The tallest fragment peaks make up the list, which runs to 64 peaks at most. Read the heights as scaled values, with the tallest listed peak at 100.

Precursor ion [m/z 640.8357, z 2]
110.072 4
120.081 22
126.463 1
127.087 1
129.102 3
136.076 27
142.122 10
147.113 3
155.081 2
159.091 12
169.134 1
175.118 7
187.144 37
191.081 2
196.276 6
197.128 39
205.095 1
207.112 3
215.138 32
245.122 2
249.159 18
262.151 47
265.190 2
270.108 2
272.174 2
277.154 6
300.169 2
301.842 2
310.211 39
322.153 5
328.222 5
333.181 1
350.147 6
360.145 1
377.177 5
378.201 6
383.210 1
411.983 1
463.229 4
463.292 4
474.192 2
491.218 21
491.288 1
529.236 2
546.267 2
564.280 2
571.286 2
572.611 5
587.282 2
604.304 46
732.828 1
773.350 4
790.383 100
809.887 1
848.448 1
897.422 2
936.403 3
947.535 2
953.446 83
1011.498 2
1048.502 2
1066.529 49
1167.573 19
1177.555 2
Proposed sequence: ITLYWLNDSR
Reliability: 0.99
Chemical formula: C59H89N15O17 | Mass error: +0.6 ppm | Bonds covered: 9 of 9 | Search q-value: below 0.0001 | From protein: Glutathione S-transferase (SMACR_02072, A0A8S8ZVH0) | Residues: 10-19 | Species: Sordaria macrospora | Measured neutral mass: 1279.657 Da | Order not fixed by the main ion series: none
What each peak is: [(175.118, "y1"), (262.151, "y2"), (377.177, "y3"), (491.218, "y4"), (604.304, "y5"), (790.383, "y6"), (953.446, "y7"), (1066.529, "y8"), (1167.573, "y9"), (215.138, "b2"), (328.222, "b3"), (491.288, "b4"), (245.122, "y2-NH3"), (474.192, "y4-NH3"), (587.282, "y5-NH3"), (773.350, "y6-NH3"), (197.128, "b2-H2O"), (310.211, "b3-H2O"), (187.144, "a2"), (463.292, "a4"), (249.159, "LY-CO internal"), (272.174, "WL-CO internal"), (277.154, "LY internal"), (300.169, "WL internal"), (322.153, "YW-CO internal"), (350.147, "YW internal"), (378.201, "TLY internal"), (529.236, "WLND internal"), (564.280, "TLYW internal"), (136.076, "imm Y"), (159.091, "imm W")]

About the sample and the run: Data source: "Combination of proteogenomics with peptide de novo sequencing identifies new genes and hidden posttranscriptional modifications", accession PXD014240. The sample was taken from Sordaria macrospora. Sample conditions: strain: R19027 (wild type); genotype: wild type; genome: PRJNA391581; material: mycelium; time: 7 days; medium: BMM liquid medium; method: trypsin digestion, pH 8. Protein cleavage by trypsin.